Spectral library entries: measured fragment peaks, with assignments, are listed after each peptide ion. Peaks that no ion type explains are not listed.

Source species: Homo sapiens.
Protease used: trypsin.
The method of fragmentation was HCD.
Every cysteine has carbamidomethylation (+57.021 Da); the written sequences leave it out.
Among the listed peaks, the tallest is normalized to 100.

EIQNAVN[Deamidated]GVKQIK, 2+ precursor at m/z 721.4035
101.071=52 <imm Q>
129.102=28 <y(1)-H2O>
130.086=5 <y(1)-NH3>
147.112=23 <y(1)>
215.139=52 <a(2)>
225.123=22 <b(2)-H2O>
242.149=7 <internal IQ>
243.108=23 <internal QN>
243.133=5 <b(2)>
260.197=6 <y(2)>
314.145=7 <internal QNA>
353.181=20 <b(3)-H2O>
371.190=15 <b(3)>
371.231=5 <y(3)-NH3>
388.253=16 <y(3)>
467.223=15 <b(4)-H2O>
485.236=5 <b(4)>
516.349=9 <y(4)>
528.278=6 <a(5)>
538.261=38 <b(5)-H2O>
556.271=23 <b(5)>
591.828=23 <y(11)-NH3++>
672.438=39 <y(6)>
712.390=21 <precursor-H2O++>
787.464=100 <y(7)>
886.535=50 <y(8)>
957.565=20 <y(9)>
1054.575=6 <y(10)-NH3>
1071.618=29 <y(10)>
1182.639=5 <y(11)-NH3>
1199.666=5 <y(11)>
Confidence: 0.99

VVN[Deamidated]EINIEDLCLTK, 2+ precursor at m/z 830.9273
129.102=15 <y(1)-H2O>
147.113=11 <y(1)>
171.149=100 <a(2)>
199.144=25 <b(2)>
200.140=6 <internal IN-CO>
201.123=10 <internal DL-CO>
215.102=6 <internal VN[Deamidated]>
217.082=21 <internal N[Deamidated]E-CO>
228.134=30 <internal IN>
229.118=21 <internal DL>
245.076=49 <internal N[Deamidated]E>
248.160=15 <y(2)>
274.122=5 <internal LC>
344.145=33 <internal VN[Deamidated]E>
357.177=9 <internal EIN>
358.160=25 <internal N[Deamidated]EI>
361.244=13 <y(3)>
389.148=9 <internal DLC>
415.218=7 <a(4)>
443.212=9 <b(4)>
457.228=20 <internal VN[Deamidated]EI>
472.204=18 <internal N[Deamidated]EIN>
518.193=8 <internal EDLC>
521.275=32 <y(4)>
634.358=28 <y(5)>
749.386=26 <y(6)>
860.417=6 <y(7)-H2O>
878.428=55 <y(7)>
991.511=25 <y(8)>
1088.531=10 <y(9)-NH3>
1105.553=55 <y(9)>
1218.637=39 <y(10)>
1347.679=7 <y(11)>
1444.695=5 <y(12)-H2O>
1462.707=47 <y(12)>
Confidence: 0.99

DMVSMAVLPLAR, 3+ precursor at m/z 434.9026
104.053=7 <imm M>
158.092=2 <y(1)-NH3>
175.119=17 <y(1)>
183.149=6 <internal LP-CO>
187.108=2 <internal VS>
203.085=4 <internal MA>
211.144=6 <internal LP>
219.080=23 <a(2)>
228.650=24 <y(4)++>
229.130=2 <y(2)-NH3>
246.156=6 <y(2)>
247.075=11 <b(2)>
282.181=5 <internal PLA>
290.117=6 <internal SMA>
346.143=6 <b(3)>
359.240=12 <y(3)>
389.184=6 <internal VSMA>
415.161=7 <b(4)-H2O>
433.173=1 <b(4)>
439.264=6 <y(4)-NH3>
456.293=100 <y(4)>
546.202=5 <b(5)-H2O>
564.214=1 <b(5)>
569.376=17 <y(5)>
617.239=5 <b(6)-H2O>
635.249=10 <b(6)>
668.448=10 <y(6)>
739.478=8 <y(7)>
Confidence: 0.99

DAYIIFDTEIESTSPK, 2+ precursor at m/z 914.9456
102.056=2 <imm E>
120.081=6 <imm F>
129.102=6 <y(1)-H2O>
136.076=100 <imm Y>
147.113=5 <y(1)>
159.076=6 <a(2)>
187.072=8 <b(2)>
199.180=2 <internal II-CO>
213.087=1 <internal TE-H2O>
217.082=1 <internal DT>
227.176=2 <internal II>
231.097=2 <internal TE>
235.109=2 <internal AY>
243.135=3 <internal EI>
244.167=9 <y(2)>
249.159=6 <internal YI-CO>
277.154=3 <internal YI>
331.196=7 <y(3)>
350.135=53 <b(3)>
432.244=2 <y(4)>
435.224=5 <a(4)>
463.219=14 <b(4)>
519.278=8 <y(5)>
648.318=6 <y(6)>
761.401=2 <y(7)>
991.495=6 <y(9)>
1106.513=7 <y(10)>
1253.590=11 <y(11)>
1366.666=6 <y(12)>
Confidence: 0.99

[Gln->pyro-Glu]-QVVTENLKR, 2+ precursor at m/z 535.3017
158.092=2 <y(1)-NH3>
173.128=10 <internal VT-CO>
175.119=46 <y(1)>
183.113=26 <a(2)>
201.123=13 <internal VT>
203.102=11 <internal TE-CO>
211.108=4 <b(2)>
213.087=8 <internal TE-H2O>
226.082=2 <internal EN-H2O>
231.097=12 <internal TE>
244.092=1 <internal EN>
265.673=5 <y(4)++>
282.181=13 <a(3)>
286.188=2 <y(2)-NH3>
303.213=18 <y(2)>
310.176=16 <b(3)>
321.190=9 <y(5)-H2O++>
327.128=2 <internal TEN-H2O>
330.196=4 <y(5)++>
345.139=8 <internal TEN>
371.714=7 <y(6)-H2O++>
380.719=51 <y(6)++>
393.213=20 <b(4)-H2O>
411.223=22 <b(4)>
416.298=21 <y(3)>
421.247=5 <y(7)-H2O++>
430.254=26 <y(7)++>
458.224=2 <internal TENL>
513.315=15 <y(4)-NH3>
522.256=7 <b(5)-H2O>
526.299=2 <precursor-H2O++>
530.341=70 <y(4)>
641.371=9 <y(5)-H2O>
642.362=11 <y(5)-NH3>
659.382=59 <y(5)>
742.420=5 <y(6)-H2O>
743.406=16 <y(6)-NH3>
760.430=100 <y(6)>
767.396=4 <b(7)>
859.493=12 <y(7)>
Confidence: 0.99